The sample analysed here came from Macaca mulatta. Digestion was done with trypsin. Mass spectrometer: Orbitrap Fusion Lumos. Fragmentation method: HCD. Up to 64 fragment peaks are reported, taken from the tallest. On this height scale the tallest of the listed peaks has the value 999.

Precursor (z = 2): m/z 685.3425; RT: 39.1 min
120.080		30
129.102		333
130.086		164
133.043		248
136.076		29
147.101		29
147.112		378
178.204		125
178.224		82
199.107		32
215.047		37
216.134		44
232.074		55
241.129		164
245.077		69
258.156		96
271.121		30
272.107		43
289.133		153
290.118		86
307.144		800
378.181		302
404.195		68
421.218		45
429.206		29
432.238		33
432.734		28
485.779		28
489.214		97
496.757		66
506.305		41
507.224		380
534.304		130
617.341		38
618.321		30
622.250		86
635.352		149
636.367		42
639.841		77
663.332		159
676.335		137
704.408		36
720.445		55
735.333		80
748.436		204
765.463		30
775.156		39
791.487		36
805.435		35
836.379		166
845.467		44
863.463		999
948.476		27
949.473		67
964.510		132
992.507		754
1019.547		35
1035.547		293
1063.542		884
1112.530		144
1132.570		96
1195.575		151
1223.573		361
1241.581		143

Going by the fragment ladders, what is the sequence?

The uncharged mass of the precursor at m/z 685.3425 (2+) is 1368.670 Da.

We read the y series from the C-terminus, starting from water plus a proton (19.018):
y1 147.112: +128.094 = K
y2 307.144: +160.032 = C(+57.02)
y3 378.181: +71.037 = A
y4 507.224: +129.043 = E
y5 622.250: +115.026 = D
y6 735.333: +113.083 = L/I
y7 836.379: +101.046 = T
y8 949.473: +113.094 = L/I
y9 1112.530: +163.057 = Y
Step from the final y ion to the whole peptide (MH+): 257.15 = tentatively E + K, or R + T, order unknown

Take a proton (1.007) as the start and read the b series from the N-terminus:
b2 258.156: +257.149 = tentatively E + K, or R + T, order unknown
b3 421.218: +163.062 = Y
b4 534.304: +113.086 = L/I
b5 635.352: +101.048 = T
b6 748.436: +113.084 = L/I
b7 863.463: +115.027 = D
b8 992.507: +129.044 = E
b9 1063.542: +71.035 = A
b10 1223.573: +160.031 = C(+57.02)
Taking water and the last b ion from MH+ leaves 128.09 = K

Reading, N- to C-terminus: [257.149]YLTLDEAC(cam)K (unresolved stretches are given as masses). L is written for L/I.

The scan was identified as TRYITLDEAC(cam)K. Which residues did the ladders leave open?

257.149 Da is TR, whose residues add up to 257.149.
Calculated mass 1368.671 Da; observed 1368.670 Da.

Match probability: 99%
Peak assignments: 129.10: y1-H2O; 130.09: y1-NH3; 133.04: immonium C(cam); 136.08: immonium Y; 147.11: y1; 232.07: internal AC(cam); 241.13: b2-NH3; 245.08: internal DE; 258.16: b2; 289.13: y2-H2O; 290.12: y2-NH3; 307.14: y2; 378.18: y3; 404.20: b3-NH3; 421.22: b3; 432.24: b7 2+; 489.21: y4-H2O; 496.76: b8 2+; 506.31: a4; 507.22: y4; 534.30: b4; 617.34: b5-H2O; 618.32: b5-NH3; 622.25: y5; 635.35: b5; 676.34: parent-H2O 2+; 720.45: a6; 735.33: y6; 748.44: b6; 836.38: y7; 863.46: b7; 949.47: y8; 964.51: a8; 992.51: b8; 1035.55: a9; 1063.54: b9; 1112.53: y9; 1195.58: a10; 1223.57: b10